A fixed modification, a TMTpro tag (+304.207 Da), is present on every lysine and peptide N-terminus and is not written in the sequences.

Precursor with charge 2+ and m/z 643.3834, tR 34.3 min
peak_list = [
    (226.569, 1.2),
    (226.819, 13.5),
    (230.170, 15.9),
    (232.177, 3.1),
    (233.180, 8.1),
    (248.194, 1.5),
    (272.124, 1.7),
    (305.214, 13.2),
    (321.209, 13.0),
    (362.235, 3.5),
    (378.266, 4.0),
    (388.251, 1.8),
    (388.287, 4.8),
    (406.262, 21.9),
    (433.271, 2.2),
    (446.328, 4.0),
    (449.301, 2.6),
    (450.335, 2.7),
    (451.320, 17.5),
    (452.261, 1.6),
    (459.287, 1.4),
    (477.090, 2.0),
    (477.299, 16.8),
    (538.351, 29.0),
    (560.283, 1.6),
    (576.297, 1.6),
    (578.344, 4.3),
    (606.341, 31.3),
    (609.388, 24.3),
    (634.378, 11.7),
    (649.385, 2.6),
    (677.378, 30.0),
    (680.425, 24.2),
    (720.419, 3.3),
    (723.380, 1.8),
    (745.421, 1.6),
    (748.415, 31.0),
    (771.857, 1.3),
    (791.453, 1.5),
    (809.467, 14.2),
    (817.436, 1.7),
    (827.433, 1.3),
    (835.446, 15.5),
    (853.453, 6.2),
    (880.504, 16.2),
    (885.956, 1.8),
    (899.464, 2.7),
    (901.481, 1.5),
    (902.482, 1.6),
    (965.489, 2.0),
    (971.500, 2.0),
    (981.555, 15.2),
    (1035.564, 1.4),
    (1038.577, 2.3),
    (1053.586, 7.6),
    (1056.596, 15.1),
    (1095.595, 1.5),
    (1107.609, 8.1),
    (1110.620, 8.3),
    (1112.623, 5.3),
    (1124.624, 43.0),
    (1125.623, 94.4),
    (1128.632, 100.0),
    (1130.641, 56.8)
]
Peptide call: TAEAASK 99%
Mods: only the fixed ones; Chemical formula: C43[13C]14H98N10[15N]4O18; Calculated monoisotopic mass: 1284.7535 Da; Precursor mass error: -0.9 ppm; Intensity explained: 41%; Bonds covered: 6 of 6; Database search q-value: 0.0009; Source protein: Uncharacterized protein (Bd2932, Q6MJ51); Residues the ladder does not order: none
Assignments:
- 272.124: int. AEA
- 305.214: tag ion
- 378.266: a1
- 406.262: b1
- 449.301: a2
- 451.320: y1
- 459.287: b2-H2O
- 477.299: b2
- 538.351: y2
- 578.344: a3
- 606.341: b3
- 609.388: y3
- 634.378: precursor-H2O++
- 649.385: a4
- 677.378: b4
- 680.425: y4
- 720.419: a5
- 748.415: b5
- 791.453: y5-H2O
- 809.467: y5
- 817.436: b6-H2O
- 835.446: b6
- 880.504: y6

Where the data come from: The material is from Bdellovibrio bacteriovorus HD100. Sample conditions: strain: HD100 and K-12 MG1655; material: cell pellet; genotype: wild type; medium: Ca/HEPES buffer. Cleavage enzyme: trypsin. Instrument of acquisition: Orbitrap Fusion Lumos.